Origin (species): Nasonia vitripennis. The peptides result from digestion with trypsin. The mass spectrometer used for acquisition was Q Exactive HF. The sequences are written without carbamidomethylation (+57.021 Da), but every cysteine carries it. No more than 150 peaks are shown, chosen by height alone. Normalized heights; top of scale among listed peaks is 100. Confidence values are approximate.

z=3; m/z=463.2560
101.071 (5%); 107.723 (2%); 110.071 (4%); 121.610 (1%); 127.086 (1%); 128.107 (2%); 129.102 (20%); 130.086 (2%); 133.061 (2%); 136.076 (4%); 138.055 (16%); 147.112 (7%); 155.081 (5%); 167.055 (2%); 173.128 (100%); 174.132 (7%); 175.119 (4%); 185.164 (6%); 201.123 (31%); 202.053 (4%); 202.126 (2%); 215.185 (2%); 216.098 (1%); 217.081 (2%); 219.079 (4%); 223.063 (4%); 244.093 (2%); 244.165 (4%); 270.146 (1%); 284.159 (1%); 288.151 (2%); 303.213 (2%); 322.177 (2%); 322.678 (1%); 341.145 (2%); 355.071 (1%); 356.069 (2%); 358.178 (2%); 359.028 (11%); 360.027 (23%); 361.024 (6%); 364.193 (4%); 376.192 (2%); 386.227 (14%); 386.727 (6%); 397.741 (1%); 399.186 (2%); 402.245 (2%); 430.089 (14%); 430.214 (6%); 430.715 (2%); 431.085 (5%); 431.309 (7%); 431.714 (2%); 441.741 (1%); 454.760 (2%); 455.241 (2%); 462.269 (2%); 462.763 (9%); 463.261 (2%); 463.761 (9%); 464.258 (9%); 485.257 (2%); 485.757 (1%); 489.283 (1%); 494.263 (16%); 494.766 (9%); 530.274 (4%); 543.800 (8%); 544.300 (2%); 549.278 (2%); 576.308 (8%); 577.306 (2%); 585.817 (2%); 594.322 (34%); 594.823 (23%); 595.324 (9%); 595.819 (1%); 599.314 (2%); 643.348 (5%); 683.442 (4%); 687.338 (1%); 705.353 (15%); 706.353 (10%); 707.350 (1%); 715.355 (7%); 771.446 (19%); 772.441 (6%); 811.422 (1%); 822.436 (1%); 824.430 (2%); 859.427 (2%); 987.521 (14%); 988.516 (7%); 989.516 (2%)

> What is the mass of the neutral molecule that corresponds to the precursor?
First m/z − 1.00728, then × 3: 1386.746 Da.

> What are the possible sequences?
TVTVSEPQDKRK
Reliability: near certain

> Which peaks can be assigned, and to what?
101.071	immonium Q
129.102	y1-H2O+
130.086	y1-NH3+
147.112	y1+
173.128	a2+
174.132	a2+ iso1
201.123	b2+
202.126	b2+ iso1
216.098	int QD-CO
217.081	int SE
244.093	int QD
284.159	b3-H2O+
303.213	y2+
341.145	int PQD
386.227	y6++
386.727	y6++ iso1
431.309	y3+
441.741	y7-H2O++
485.257	y8-H2O++
485.757	y8-H2O++ iso1
494.263	y8++
494.766	y8++ iso1
543.800	y9++
544.300	y9++ iso1
594.322	y10++
594.823	y10++ iso1
595.324	y10++ iso2
771.446	y6+
987.521	y8+
988.516	y8+ iso1
989.516	y8+ iso2

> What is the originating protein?
Enoyl reductase (ER) domain-containing protein (100120535, A0A7M7QYC9), residues 194 to 205.

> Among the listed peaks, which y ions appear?
y1, y2, y3, y6, y8, y9 and y10.